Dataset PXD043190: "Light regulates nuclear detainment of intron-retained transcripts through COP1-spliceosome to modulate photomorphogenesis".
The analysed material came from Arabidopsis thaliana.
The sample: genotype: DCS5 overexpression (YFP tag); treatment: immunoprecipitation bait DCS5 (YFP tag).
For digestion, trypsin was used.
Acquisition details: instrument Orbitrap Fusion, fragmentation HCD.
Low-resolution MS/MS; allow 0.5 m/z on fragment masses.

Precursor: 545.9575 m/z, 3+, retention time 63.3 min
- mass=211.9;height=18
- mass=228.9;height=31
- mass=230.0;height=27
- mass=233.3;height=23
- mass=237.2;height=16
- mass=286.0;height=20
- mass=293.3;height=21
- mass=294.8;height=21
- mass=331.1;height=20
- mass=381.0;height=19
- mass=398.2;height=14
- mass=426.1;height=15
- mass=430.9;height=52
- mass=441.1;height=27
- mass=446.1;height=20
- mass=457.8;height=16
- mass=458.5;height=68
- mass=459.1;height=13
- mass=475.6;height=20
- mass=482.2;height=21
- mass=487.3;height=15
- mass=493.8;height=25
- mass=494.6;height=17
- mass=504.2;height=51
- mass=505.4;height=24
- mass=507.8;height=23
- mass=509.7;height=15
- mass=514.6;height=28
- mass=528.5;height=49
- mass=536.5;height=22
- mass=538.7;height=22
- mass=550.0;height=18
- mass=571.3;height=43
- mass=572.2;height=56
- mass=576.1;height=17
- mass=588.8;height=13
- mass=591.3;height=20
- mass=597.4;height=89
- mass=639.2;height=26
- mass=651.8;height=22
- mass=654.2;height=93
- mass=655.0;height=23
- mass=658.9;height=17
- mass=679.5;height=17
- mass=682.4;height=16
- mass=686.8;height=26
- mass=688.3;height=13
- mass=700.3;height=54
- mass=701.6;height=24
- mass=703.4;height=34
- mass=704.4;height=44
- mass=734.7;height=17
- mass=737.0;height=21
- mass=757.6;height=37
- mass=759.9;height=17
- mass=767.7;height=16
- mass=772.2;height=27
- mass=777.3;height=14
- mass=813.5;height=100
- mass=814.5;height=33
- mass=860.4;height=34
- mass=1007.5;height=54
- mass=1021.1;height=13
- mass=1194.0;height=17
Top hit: NNTIWGHLELPVSR
Match confidence: almost certain, 99%
Could also be: none in contention
Modified residues: none | Formula: C73H114N22O21 | Calculated monoisotopic mass: 1634.8529 Da | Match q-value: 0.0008 | Measured neutral mass: 1634.851 Da | Cleavage: one end was not made by the enzyme
Peak annotations: b2 228.9, b4-17 426.1, y4 458.5, y9^2 504.2, y5 571.3, y10^2 597.4, y11^2 654.2, y6-18 682.4, b12^2 688.3, y6 700.3, y12^2 704.4, y7 813.5, y7 M+1 814.5, y9 1007.5